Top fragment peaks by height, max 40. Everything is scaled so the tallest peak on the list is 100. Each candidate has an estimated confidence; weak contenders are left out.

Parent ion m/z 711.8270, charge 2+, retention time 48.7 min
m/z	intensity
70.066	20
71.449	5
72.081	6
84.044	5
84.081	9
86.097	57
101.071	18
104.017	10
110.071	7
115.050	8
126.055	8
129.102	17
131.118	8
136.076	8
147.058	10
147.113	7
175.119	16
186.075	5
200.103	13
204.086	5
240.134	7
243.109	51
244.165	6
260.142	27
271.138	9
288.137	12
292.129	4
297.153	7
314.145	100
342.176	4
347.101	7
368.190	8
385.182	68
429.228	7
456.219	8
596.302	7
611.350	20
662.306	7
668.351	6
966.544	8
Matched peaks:
175.12,y1 +R
662.31,y5
288.14,b2 +LC(pam)
260.14,a2
84.04,imm. Q-NH3
86.10,imm. L/I
101.07,imm. Q
Ranking:
- LC(pam)GDTSLNNMQR | probable
PTMs: propionamide on C2
Elemental formula: C55H95N19O21S2
Precursor error: +0.2 ppm
Cleavages seen: 3 of 11
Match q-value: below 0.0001
Organism: Homo sapiens
Order not fixed by the main ion series: L1-C2, G3-L7, N8-Q11

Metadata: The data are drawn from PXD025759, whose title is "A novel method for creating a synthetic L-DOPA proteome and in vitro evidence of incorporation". Sample from Homo sapiens. Sample details: strain: SH-SY5Y; material: cell lysate tryptic digest (pooled, untreated cells); treatment: none (unconverted control digest); dose: none. The proteins had been digested by trypsin. The measurements were made on Q Exactive.